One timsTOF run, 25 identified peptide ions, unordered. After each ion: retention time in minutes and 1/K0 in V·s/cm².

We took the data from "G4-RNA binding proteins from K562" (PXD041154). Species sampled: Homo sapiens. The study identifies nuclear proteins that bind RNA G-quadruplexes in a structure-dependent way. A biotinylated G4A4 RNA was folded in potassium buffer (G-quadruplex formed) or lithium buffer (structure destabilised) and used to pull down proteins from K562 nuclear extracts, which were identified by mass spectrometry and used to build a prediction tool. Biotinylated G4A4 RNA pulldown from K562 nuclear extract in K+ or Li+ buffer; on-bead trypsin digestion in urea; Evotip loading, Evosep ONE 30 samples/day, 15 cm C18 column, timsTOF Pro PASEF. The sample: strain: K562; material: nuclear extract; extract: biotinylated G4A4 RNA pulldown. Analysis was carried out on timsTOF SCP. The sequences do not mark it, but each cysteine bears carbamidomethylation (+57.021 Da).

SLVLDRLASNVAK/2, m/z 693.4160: 24.8 min, 1/K0 1.030
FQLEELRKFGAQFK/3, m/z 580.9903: 31.1 min, 1/K0 0.847
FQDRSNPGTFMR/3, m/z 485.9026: 17.2 min, 1/K0 0.775
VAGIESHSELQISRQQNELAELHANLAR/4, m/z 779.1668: 25.9 min, 1/K0 0.990
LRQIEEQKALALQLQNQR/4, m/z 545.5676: 21.1 min, 1/K0 0.851
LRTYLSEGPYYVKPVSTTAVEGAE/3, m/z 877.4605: 27.3 min, 1/K0 0.984
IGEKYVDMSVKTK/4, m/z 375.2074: 16.0 min, 1/K0 0.746
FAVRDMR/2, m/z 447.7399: 14.7 min, 1/K0 0.812
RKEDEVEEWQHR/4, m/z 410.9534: 12.0 min, 1/K0 0.712
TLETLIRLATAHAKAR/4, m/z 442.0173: 29.9 min, 1/K0 0.735
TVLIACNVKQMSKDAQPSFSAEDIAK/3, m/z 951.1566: 26.3 min, 1/K0 1.117
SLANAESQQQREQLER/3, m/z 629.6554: 13.8 min, 1/K0 0.820
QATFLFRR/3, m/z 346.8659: 20.7 min, 1/K0 0.694
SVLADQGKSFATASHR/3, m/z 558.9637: 15.5 min, 1/K0 0.842
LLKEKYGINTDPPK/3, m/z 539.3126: 15.2 min, 1/K0 0.844
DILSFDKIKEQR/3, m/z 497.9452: 23.3 min, 1/K0 0.754
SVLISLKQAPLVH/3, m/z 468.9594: 26.6 min, 1/K0 0.793
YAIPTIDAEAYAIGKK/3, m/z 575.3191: 29.5 min, 1/K0 0.840
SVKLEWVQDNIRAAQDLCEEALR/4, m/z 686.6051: 38.9 min, 1/K0 0.893
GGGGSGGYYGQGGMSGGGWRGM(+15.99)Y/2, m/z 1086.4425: 24.5 min, 1/K0 1.139
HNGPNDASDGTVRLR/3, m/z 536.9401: 10.8 min, 1/K0 0.828
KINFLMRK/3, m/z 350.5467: 16.2 min, 1/K0 0.671
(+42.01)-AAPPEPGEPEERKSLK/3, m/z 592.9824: 14.1 min, 1/K0 0.824
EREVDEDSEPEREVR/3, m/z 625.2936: 10.6 min, 1/K0 0.871
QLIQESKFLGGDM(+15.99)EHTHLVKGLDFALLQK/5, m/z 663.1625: 31.1 min, 1/K0 0.961